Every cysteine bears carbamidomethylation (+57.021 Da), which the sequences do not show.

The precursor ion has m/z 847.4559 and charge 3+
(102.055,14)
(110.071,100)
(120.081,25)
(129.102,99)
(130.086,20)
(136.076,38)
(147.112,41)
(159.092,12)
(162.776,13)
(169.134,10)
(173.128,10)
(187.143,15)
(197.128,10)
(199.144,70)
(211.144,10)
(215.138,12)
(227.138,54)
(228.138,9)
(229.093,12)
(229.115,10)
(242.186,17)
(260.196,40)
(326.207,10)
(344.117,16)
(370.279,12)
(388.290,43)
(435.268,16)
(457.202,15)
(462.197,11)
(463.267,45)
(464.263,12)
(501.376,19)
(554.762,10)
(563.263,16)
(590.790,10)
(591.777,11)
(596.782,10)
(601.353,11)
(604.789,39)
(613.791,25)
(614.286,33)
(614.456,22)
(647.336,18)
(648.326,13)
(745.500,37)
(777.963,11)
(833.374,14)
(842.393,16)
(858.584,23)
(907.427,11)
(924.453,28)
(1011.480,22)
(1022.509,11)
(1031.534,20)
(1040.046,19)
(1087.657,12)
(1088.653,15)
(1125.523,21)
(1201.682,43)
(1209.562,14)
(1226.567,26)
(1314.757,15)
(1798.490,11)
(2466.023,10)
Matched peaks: imm. H (110.071), y1-H2O (129.102), y1-NH3 (130.086), imm. Y (136.076), y1 (147.112), internal-TL-CO (187.143), internal-TL-H2O (197.128), a2 (199.144), internal-TL (215.138), b2 (227.138), internal-NN (229.093), y2-H2O (242.186), y2 (260.196), b3 (326.207), internal-NND (344.117), y3-H2O (370.279), y3 (388.290), a4 (435.268), internal-LNND (457.202), internal-PSYN (462.197), b4 (463.267), y4 (501.376), b10-NH3^2 (554.762), b10^2 (563.263), y10^2 (601.353), b11-H2O^2 (604.789), b11^2 (613.791), y5 (614.456), y6 (745.500), b15-NH3^2 (833.374), y7 (858.584), b8-NH3 (907.427), b8 (924.453), b9 (1011.480), y9 (1087.657), y9 iso1 (1088.653), b10 (1125.523), y10 (1201.682), b11-NH3 (1209.562), b11 (1226.567), y11 (1314.757)
Top hit: [Delta:H(2)C(2)]-SIVHPSYNSNTLNNDIMLIKLK (more likely than not)
Neutral mass: 2539.346 Da

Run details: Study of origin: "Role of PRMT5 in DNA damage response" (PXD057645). The sample comes from Homo sapiens. Sample conditions: treatment: untreated. The protein sample was treated with trypsin for digestion. The peptide ions were fragmented by HCD; the mass spectrometer was Orbitrap Exploris 240.